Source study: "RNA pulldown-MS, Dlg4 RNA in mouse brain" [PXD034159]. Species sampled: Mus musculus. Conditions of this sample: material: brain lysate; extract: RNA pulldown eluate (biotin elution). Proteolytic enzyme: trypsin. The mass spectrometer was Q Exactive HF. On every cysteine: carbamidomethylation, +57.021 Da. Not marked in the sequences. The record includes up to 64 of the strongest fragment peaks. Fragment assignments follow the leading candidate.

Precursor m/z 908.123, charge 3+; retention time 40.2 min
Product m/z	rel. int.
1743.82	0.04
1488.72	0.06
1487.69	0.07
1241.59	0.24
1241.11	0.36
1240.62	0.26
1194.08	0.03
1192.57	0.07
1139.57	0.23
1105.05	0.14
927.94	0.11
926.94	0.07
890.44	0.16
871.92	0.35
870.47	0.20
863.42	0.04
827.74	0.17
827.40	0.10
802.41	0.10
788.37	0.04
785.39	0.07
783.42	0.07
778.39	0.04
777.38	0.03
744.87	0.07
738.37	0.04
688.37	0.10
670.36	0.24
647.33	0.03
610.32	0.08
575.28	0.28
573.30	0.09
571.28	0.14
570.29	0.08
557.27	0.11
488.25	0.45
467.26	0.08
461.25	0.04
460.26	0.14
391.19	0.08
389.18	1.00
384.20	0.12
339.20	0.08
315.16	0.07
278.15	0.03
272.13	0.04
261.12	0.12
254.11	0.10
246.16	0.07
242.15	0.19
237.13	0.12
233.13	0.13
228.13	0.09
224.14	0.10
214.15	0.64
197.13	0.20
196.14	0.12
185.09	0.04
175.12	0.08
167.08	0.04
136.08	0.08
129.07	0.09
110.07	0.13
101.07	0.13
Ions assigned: [(101.07, "a1"), (110.07, "imm. H"), (175.12, "y1"), (214.15, "a2"), (224.14, "b2-H2O"), (242.15, "b2"), (246.16, "y2"), (254.11, "internal PSS-H2O"), (272.13, "internal PSS"), (278.15, "y5-H2O(2+)"), (339.20, "b3"), (467.26, "internal PLQQ"), (570.29, "y11(2+)"), (573.30, "y5"), (610.32, "b6"), (788.37, "y15(2+)"), (827.74, "y24(3+)"), (863.42, "y17-H2O(2+)"), (870.47, "y8"), (926.94, "b18(2+)"), (927.94, "y18-NH3(2+)"), (1139.57, "y11"), (1192.57, "y23(2+)"), (1241.11, "y24(2+)"), (1488.72, "y14"), (1743.82, "y17")]
ID: QIPSSPLQQPASPN[Deamidated]HPGDSPLPTEAR - 80%